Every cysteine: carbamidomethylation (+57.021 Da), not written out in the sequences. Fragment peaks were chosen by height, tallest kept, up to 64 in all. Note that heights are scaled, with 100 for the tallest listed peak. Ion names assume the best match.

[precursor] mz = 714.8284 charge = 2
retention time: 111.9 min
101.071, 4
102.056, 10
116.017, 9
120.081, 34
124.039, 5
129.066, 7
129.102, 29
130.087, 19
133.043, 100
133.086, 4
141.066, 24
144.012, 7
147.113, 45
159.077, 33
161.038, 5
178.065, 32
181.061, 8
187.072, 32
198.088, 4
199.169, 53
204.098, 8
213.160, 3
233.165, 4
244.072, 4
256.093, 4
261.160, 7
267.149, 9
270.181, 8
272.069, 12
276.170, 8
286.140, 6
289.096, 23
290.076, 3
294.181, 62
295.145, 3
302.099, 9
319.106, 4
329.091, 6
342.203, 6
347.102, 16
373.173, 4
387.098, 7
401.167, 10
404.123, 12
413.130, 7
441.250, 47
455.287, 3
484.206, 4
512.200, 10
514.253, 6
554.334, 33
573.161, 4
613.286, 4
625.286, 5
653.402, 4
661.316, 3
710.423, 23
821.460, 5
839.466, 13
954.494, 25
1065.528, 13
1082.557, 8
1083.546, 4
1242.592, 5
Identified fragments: y1+ +K at 147.113, y2+ +F at 294.181, y3+ +F at 441.250, y4+ +L at 554.334, y5+ +V at 653.402, y6+ +G at 710.423, y7+ +E at 839.466, y8+ +D at 954.494, y9+ +Q at 1082.557, y10+ +C at 1242.592, b2+ +GE at 187.072, b3+ +C at 347.102, y1-H2O+ at 129.102, y1-NH3+ at 130.087, y2-H2O+ at 276.170, y7-H2O+ at 821.460, y9-NH3+ at 1065.528, y10-NH3++ at 613.286, b3-H2O+ at 329.091, b5-NH3+ at 573.161, a2+ at 159.077, a3+ at 319.106, int(VL) at 213.160, int(LF-CO) at 233.165, int(LF) at 261.160, int(FF-CO) at 267.149, int(GVL) at 270.181, int(EGV) at 286.140, int(CQ) at 289.096, int(FF) at 295.145, int(DEG) at 302.099, int(DEGV) at 401.167, int(CQD) at 404.123, Imm-Q at 101.071, Imm-E at 102.056, Imm-F at 120.081, Imm-C(cam) at 133.043
Top hit: GECQDEGVLFFK [99%]
Mods: only the fixed ones; Formula: C63H93N15O21S; Calculated monoisotopic mass: 1427.6391 Da; Precursor error: +2.2 ppm; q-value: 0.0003; Observed mass: 1427.642 Da; Order taken from the database: G1-E2

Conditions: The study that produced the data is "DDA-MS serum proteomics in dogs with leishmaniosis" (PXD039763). Species: Canis lupus familiaris. Sample conditions: material: serum; extract: SCX elution 100 mM NH4HCO3. The protein sample was treated with trypsin for digestion. Run on Q Exactive.